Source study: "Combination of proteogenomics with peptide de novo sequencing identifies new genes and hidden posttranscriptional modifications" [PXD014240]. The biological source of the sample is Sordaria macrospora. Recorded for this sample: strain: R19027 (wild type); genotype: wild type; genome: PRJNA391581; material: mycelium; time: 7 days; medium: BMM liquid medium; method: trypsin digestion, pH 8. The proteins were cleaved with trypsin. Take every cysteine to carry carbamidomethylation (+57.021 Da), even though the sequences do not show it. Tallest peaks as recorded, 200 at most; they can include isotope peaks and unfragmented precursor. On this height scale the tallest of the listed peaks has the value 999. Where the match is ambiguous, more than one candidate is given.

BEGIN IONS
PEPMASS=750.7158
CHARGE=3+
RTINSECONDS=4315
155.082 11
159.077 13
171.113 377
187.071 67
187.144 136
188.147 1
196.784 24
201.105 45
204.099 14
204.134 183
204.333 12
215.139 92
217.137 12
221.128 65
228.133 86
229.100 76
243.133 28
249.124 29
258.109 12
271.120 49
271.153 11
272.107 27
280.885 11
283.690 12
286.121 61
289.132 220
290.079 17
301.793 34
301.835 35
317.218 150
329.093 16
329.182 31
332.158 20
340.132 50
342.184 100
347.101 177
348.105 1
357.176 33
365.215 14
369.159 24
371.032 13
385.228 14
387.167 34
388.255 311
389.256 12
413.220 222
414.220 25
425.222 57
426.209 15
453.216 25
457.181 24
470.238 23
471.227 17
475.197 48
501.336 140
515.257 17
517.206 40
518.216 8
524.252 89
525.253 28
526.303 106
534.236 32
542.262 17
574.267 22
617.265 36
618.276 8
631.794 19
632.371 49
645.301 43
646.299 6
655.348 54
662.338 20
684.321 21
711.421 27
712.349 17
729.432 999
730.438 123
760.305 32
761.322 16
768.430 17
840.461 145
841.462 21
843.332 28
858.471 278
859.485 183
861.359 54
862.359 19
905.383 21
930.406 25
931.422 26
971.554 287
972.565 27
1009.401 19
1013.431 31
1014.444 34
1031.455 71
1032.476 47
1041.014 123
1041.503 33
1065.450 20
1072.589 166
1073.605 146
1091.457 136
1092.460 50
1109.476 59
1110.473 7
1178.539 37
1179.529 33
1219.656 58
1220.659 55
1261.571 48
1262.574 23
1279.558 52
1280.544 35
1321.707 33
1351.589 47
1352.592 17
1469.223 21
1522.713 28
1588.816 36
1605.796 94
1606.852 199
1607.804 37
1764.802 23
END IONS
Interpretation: AVGECKPGMTFTIEPMIALGK
Posterior probability: 0.99
Modified residues: only the fixed ones; Precursor mass error: -0.1 ppm; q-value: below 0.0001; Protein: Methionine aminopeptidase (SMACR_05865, A0A8S8ZI59); Position in protein: 301-321; Order taken from the database: A1-V2, P7-M9, G20-K21
Matched peaks:
* 204.134 = y2 +GK
* 317.218 = y3 +L
* 388.255 = y4 +A
* 501.336 = y5 +I
* 632.371 = y6 +M
* 729.432 = y7 +P
* 365.215 = y7^2
* 858.471 = y8 +E
* 971.554 = y9 +I
* 1072.589 = y10 +T
* 1219.656 = y11 +F
* 171.113 = b2 +AV
* 228.133 = b3 +G
* 357.176 = b4 +E
* 517.206 = b5 +C
* 645.301 = b6 +K
* 930.406 = b9 +PGM
* 1031.455 = b10 +T
* 1178.539 = b11 +F
* 1279.558 = b12 +T
* 840.461 = y8-H2O
* 1588.816 = y15-NH3
* 1013.431 = b10-H2O
* 1014.444 = b10-NH3
* 1261.571 = b12-H2O
* 329.182 = a4
* 155.082 = int. PG
* 159.077 = int. GE-CO
* 187.071 = int. GE
* 187.144 = int. TI-CO
* 201.105 = int. PM-CO
* 215.139 = int. TI
* 221.128 = int. TF-CO
* 229.100 = int. PM
* 243.133 = int. IE
* 249.124 = int. TF
* 286.121 = int. PGM
* 289.132 = int. CK
* 290.079 = int. EC
* 342.184 = int. PMI
* 347.101 = int. GEC
* 387.167 = int. PGMT
* 413.220 = int. PMIA
* 471.227 = int. IEPM
* 475.197 = int. GECK
* 526.303 = int. PMIAL
* 534.236 = int. PGMTF
* 188.147 = int. TI-CO 13C
* 348.105 = int. GEC 13C
* 389.256 = y4 13C
* 414.220 = int. PMIA 13C
* 646.299 = b6 13C
* 730.438 = y7 13C
* 841.462 = y8-H2O 13C
* 972.565 = y9 13C
* 1220.659 = y11 13C
* 1262.574 = b12-H2O 13C